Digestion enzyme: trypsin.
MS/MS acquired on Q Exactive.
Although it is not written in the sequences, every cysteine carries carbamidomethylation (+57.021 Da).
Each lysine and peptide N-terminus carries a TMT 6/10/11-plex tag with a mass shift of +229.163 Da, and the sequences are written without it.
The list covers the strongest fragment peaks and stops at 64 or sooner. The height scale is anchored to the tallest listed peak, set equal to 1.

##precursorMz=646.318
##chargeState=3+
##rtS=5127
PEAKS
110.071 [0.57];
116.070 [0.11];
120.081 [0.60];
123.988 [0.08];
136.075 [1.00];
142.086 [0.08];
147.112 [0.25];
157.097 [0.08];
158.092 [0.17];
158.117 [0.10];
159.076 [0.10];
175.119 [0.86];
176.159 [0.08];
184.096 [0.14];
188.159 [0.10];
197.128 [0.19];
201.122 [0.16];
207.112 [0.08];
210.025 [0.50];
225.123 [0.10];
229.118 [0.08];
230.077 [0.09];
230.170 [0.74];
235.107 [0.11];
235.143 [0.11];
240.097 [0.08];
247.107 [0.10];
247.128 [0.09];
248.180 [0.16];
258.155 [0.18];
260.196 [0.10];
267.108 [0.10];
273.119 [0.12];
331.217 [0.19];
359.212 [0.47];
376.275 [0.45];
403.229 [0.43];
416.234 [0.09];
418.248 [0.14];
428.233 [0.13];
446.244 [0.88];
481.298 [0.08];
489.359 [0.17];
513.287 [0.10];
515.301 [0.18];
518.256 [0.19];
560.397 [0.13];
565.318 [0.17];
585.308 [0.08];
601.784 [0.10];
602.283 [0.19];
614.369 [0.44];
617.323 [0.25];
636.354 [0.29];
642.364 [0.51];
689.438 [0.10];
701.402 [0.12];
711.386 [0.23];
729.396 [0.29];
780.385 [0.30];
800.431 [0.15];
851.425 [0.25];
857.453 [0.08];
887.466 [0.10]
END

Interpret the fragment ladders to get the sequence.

Precursor neutral mass is 1935.932 Da (m/z 646.318, charge state 3+).

y ladder from the C-terminus, baseline water + proton = 19.018:
y1 175.119: +156.101 = R
y3 403.229: +228.110 = a gap that fits D + L/I, or E + V, or M + P (order open)
y4 518.256: +115.027 = D
y5 617.323: +99.067 = V
y6 780.385: +163.062 = Y
y7 851.425: +71.040 = A
MH+ exceeds the last y ion by 1085.51, corresponding to a gap, left open

b fragments, read from the N-terminus, starting with one proton (1.007):
b1 359.212: +358.205 = E with the terminal +229.16
b2 446.244: +87.032 = S
b4 642.364: +196.120 = a gap that fits P + V (order open)
b5 729.396: +87.032 = S
b6 800.431: +71.035 = A
b7 857.453: +57.022 = G

Given the precursor mass, the b ion at 857.453 and the y ion at 851.425 break bonds that are 229.07 apart: a gap that fits D + N (order open)

These singly charged ions give only part of the sequence: ES<196.120>SAG<229.07>AYVD<228.110>R.

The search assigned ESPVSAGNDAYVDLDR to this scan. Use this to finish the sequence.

The gap of 196.120 is PV, calculated 196.121.
The gap of 229.07 is ND, calculated 229.070.
The gap of 228.110 is LD, calculated 228.111.
Whole peptide: calculated 1935.938 Da, measured 1935.932.

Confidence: 99%
Ions assigned: 136.075 Y immonium, 158.092 y1-NH3, 159.076 internal-SA, 175.119 y1, 197.128 internal-PV, 201.122 internal-DL-CO, 207.112 internal-AY-CO, 229.118 internal-DL, 230.077 internal-ND, 230.170 tag ion, 235.107 internal-AY, 273.119 y2-NH3, 331.217 a1, 359.212 b1, 403.229 y3, 418.248 a2, 428.233 b2-H2O, 446.244 b2, 515.301 a3, 518.256 y4, 614.369 a4, 617.323 y5, 642.364 b4, 701.402 a5, 711.386 b5-H2O, 729.396 b5, 780.385 y6, 800.431 b6, 851.425 y7, 857.453 b7